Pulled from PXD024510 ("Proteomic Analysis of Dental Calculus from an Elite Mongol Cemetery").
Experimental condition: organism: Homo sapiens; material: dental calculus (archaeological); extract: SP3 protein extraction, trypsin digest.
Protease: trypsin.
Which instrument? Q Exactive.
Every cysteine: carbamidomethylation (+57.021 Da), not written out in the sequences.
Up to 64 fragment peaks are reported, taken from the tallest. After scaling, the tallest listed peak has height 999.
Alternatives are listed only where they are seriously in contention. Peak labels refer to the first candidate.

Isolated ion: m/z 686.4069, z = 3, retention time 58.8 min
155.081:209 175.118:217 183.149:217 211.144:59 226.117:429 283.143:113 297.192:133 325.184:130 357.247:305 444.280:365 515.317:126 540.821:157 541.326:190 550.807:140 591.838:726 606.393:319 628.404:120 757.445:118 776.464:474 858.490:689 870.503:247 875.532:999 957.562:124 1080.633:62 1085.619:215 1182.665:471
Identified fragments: 357.247 y3 +PLK, 444.280 y4 +S, 515.317 y5 +A, 628.404 y6 +I, 757.445 y7 +E, 858.490 y8 +T, 957.562 y9 +V, 1085.619 y11 +GA, 1182.665 y12 +P, 591.838 y12++, 776.464 b8, 875.532 b9 +V, 155.081 internal PG, 183.149 internal PL-CO, 211.144 internal PL, 226.117 internal PGA, 297.192 internal KPA, 325.184 internal VPGA, 606.393 internal PKPALV
Putative IDs:
1. APTPKPALVPGAVTEIASPLK	99%
Monoisotopic mass: 2056.1932 Da | Backbone bonds with an ion: 10 of 20 | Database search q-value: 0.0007 | Residues the ladder does not order: A1-L8, G11-A12, P19-K21